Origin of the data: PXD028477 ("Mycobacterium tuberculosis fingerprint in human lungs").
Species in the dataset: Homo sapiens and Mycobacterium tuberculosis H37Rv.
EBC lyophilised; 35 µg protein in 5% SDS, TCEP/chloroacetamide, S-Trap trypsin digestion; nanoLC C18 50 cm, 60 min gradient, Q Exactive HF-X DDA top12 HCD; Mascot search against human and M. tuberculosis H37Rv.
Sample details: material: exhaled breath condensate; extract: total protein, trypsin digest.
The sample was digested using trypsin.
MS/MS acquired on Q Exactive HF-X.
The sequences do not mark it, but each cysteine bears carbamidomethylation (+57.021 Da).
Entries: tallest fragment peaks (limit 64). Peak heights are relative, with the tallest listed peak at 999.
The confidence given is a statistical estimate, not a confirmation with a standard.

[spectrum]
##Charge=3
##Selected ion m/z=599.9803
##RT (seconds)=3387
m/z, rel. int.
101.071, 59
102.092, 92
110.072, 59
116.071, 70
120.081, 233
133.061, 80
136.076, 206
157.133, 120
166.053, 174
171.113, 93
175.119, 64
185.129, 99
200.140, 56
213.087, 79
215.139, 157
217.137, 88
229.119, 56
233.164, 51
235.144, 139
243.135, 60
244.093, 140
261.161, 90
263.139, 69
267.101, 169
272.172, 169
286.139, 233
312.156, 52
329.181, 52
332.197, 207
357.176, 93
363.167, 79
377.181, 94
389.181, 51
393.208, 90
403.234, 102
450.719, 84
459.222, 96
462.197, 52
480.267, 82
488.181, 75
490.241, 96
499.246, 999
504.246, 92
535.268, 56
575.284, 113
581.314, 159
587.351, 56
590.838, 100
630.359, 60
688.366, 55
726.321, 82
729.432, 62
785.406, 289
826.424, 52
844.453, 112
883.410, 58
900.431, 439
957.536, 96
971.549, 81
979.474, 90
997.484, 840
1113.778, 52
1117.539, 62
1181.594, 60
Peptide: IGDAFLALPN[+0.9840]GFTAHPR, probability 0.99
Modified residues: deamidation on N10
Elemental formula: C83H124N22O23
Calculated monoisotopic mass: 1796.9210 Da
Precursor mass error: -1.1 ppm
Matched intensity: 65%
Backbone bonds with an ion: 13 of 16
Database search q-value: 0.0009
From protein: Multifunctional 2-oxoglutarate metabolism enzyme (kgd, P9WIS5)
Protein positions: 847-863
Taxon: Mycobacterium tuberculosis
Residues whose order the peaks leave open: I1-G2, G11-F12, A14-H15
Ion assignments:
499.246 y9^2
997.484 y9
900.431 y8
785.406 y7
120.081 immonium F
286.139 b3
332.197 int. AFL
272.172 y2
581.314 y5
244.093 int. GDA
157.133 int. LA-28
403.234 int. AFLA
185.129 int. LA
490.241 y9-18^2
377.181 int. GFTA
357.176 b4
171.113 b2
504.246 b5
393.208 y7^2
979.474 y9-18
261.161 int. FL
450.719 y8^2
480.267 y4
213.087 int. PN[+0.9840]
175.119 y1
1181.594 y11
110.072 immonium H
883.410 y8-17
688.366 b7
329.181 a4
233.164 int. FL-28